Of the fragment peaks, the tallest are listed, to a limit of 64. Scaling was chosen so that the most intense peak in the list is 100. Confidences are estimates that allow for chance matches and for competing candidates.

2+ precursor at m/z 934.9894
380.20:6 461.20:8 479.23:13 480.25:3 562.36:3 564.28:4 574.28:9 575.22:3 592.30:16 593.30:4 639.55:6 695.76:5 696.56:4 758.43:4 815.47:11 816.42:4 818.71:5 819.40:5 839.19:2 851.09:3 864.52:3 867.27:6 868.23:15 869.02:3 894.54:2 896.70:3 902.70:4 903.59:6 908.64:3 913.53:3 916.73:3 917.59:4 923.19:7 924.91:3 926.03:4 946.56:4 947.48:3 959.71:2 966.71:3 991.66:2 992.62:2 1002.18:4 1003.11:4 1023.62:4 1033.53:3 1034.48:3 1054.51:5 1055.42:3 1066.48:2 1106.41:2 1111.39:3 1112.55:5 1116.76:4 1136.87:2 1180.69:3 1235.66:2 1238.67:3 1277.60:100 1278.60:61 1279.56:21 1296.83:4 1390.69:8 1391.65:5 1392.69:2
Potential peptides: {"TMFVIPFSMGPVGSALSK": "99%"}
Formula: C86H137N19O23S2
Theoretical neutral mass: 1867.9576 Da
Matched intensity: 62%
Bonds covered: 9 of 17
Neutral mass: 1867.964 Da
Order taken from the database: T1-F3, P11-V12, G13-K18
Peak labels:
m/z 562.36: y6
m/z 758.43: y8
m/z 815.47: y9
m/z 946.56: y10
m/z 1033.53: y11
m/z 1180.69: y12
m/z 1277.60: y13
m/z 1390.69: y14
m/z 380.20: b3
m/z 479.23: b4
m/z 592.30: b5
m/z 1054.51: b9
m/z 461.20: b4-H2O
m/z 574.28: b5-H2O
m/z 564.28: a5
m/z 480.25: b4 isotope
m/z 575.22: b5-H2O isotope
m/z 593.30: b5 isotope
m/z 816.42: y9 isotope
m/z 947.48: y10 isotope
m/z 1034.48: y11 isotope
m/z 1055.42: b9 isotope
m/z 1278.60: y13 isotope
m/z 1391.65: y14 isotope

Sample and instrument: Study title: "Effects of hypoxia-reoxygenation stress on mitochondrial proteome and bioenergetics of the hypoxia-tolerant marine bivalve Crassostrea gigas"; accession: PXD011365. The sample comes from Magallana gigas. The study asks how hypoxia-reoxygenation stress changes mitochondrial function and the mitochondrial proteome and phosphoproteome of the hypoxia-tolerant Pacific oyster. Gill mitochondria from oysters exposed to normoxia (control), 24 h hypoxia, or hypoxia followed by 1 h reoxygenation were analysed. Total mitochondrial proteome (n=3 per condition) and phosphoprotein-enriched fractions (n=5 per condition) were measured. Experimental condition: material: gill mitochondria; extract: phosphoprotein-enriched mitochondrial proteins. Digestion of the proteins employed trypsin. Low-resolution MS/MS; allow 0.5 m/z on fragment masses.